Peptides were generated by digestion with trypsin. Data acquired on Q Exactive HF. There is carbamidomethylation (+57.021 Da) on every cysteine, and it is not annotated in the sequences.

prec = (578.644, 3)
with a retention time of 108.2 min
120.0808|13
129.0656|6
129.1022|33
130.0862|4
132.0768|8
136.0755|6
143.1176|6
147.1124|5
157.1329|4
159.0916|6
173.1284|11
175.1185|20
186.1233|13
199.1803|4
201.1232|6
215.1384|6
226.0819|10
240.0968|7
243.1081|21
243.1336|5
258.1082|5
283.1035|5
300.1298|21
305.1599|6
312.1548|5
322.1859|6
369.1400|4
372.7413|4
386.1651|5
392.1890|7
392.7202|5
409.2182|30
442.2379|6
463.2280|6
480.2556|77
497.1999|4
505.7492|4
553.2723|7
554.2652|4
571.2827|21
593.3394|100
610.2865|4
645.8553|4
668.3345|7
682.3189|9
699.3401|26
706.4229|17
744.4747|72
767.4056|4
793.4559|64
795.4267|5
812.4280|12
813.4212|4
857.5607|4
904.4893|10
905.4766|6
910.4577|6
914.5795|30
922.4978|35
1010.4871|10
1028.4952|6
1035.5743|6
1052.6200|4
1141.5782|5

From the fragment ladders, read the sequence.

The precursor m/z of 578.644 at charge 3+ translates to a neutral mass of 1732.910 Da.

y series | from C-terminus | start H2O + H+ (19.018):
y1 175.1185: +156.1007 = R
y2 322.1859: +147.0674 = F
y3 409.2182: +87.0323 = S
y4 480.2556: +71.0374 = A
y5 593.3394: +113.0838 = L/I
y6 706.4229: +113.0835 = L/I
y7 793.4559: +87.0330 = S
y8 922.4978: +129.0419 = E
y9 1035.5743: +113.0765 = L/I
Whole peptide (MH+) minus the last y ion: 698.34 = a stretch that the mass alone does not identify

b series (read from the N-terminus; start 1.007, a proton):
b2 186.1233: +185.1160 = a gap that could be G + K
b? 442.2379: +256.1146 = a mass that would fit Q + Q
b? 571.2827: +129.0448 = E
b? 699.3401: +128.0574 = Q
b? 812.4280: +113.0879 = L/I
b? 1028.4952: +216.0672 = a gap that could be D + T, or E + S
b? 1141.5782: +113.0830 = L/I

Partial sequence: [185.1160][256.1146]EQLESLLASFR. Leu and Ile weigh the same, so both are written L.

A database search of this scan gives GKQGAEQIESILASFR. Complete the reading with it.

GK weighs 185.116, for the gap of 185.1160.
QGA weighs 256.117, for the gap of 256.1146.
Its calculated mass is 1732.911 Da, and the precursor gives 1732.910.

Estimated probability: 99%
What each peak is: [(175.1185, "y1"), (322.1859, "y2"), (409.2182, "y3"), (480.2556, "y4"), (593.3394, "y5"), (706.4229, "y6"), (793.4559, "y7"), (922.4978, "y8"), (1035.5743, "y9"), (186.1233, "b2"), (442.2379, "b5"), (571.2827, "b6"), (699.3401, "b7"), (812.4280, "b8"), (1028.4952, "b10"), (1141.5782, "b11"), (305.1599, "y2-NH3"), (392.1890, "y3-NH3"), (463.2280, "y4-NH3"), (904.4893, "y8-H2O"), (905.4766, "y8-NH3"), (553.2723, "b6-H2O"), (682.3189, "b7-NH3"), (1010.4871, "b10-H2O"), (505.7492, "b10-H2O²⁺"), (129.0656, "int(GA)"), (173.1284, "int(SI-CO)"), (201.1232, "int(SI)"), (215.1384, "int(IE-CO)"), (240.0968, "int(EQ-H2O)"), (243.1336, "int(IE)"), (258.1082, "int(EQ)"), (386.1651, "int(QGAE)"), (120.0808, "immonium F")]